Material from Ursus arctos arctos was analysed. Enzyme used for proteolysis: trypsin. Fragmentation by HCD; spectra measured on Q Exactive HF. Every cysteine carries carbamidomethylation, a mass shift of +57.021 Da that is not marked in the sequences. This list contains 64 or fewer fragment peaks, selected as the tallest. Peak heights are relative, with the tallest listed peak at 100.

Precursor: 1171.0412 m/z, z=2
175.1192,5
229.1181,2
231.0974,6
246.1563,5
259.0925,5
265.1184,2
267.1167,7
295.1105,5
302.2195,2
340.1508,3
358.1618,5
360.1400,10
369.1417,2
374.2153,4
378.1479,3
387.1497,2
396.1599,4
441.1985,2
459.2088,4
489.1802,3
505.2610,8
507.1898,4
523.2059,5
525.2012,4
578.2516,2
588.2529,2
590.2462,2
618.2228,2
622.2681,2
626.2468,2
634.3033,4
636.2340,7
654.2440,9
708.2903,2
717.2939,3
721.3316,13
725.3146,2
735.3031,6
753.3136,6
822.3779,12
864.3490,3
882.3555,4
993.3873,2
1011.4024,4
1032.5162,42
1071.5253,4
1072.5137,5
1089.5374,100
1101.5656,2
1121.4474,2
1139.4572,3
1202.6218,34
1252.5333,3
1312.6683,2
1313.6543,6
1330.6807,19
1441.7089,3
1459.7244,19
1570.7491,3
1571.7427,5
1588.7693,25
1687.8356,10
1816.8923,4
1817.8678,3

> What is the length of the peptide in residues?
Its length is 20 residues.

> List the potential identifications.
1) MYTEEVEEQLGPLTSEMQAR - 99%

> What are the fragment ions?
1089.5374: y10, 1032.5162: y9, 1202.6218: y11, 1588.7693: y14, 1330.6807: y12, 1459.7244: y13, 721.3316: y6, 822.3779: y7, 1687.8356: y15, 360.1400: TEE internal, 654.2440: b5, 505.2610: y4, 636.2340: b5-H2O, 267.1167: a2, 1313.6543: y12-NH3, 753.3136: b6, 735.3031: b6-H2O, 231.0974: TE internal, 175.1192: y1, 295.1105: b2, 1072.5137: y10-NH3, 523.2059: YTEE internal, 246.1563: y2, 358.1618: EEV internal, 1571.7427: y14-NH3, 259.0925: EE internal, 507.1898: b4-H2O, 1816.8923: y16, 459.2088: TEEV internal, 374.2153: y3, 396.1599: b3, 525.2012: b4, 882.3555: b7, 634.3033: y5, 1011.4024: b8, 1071.5253: y10-H2O, 1570.7491: y14-H2O, 1139.4572: b9, 378.1479: b3-H2O, 864.3490: b7-H2O, 1441.7089: y13-H2O, 1252.5333: b10, 340.1508: EEV-H2O internal, 626.2468: a5, 229.1181: EV internal, 387.1497: EEQ internal, 993.3873: b8-H2O, 725.3146: a6, 1312.6683: y12-H2O, 369.1417: EEQ-H2O internal, 265.1184: YT internal, 1121.4474: b9-H2O

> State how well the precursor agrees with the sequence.
The m/z should be 1171.0380 in theory, so the error is +2.8 ppm.

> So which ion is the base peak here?
The annotation at m/z 1089.5374 is y10, which stands for the last 10 residues (GPLTSEMQAR), charge 1+.

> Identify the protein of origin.
Apolipoprotein E (APOE, A0A452SDY7, Ursus americanus), residues 97 to 116 (not unique: other genes encoding it, 1).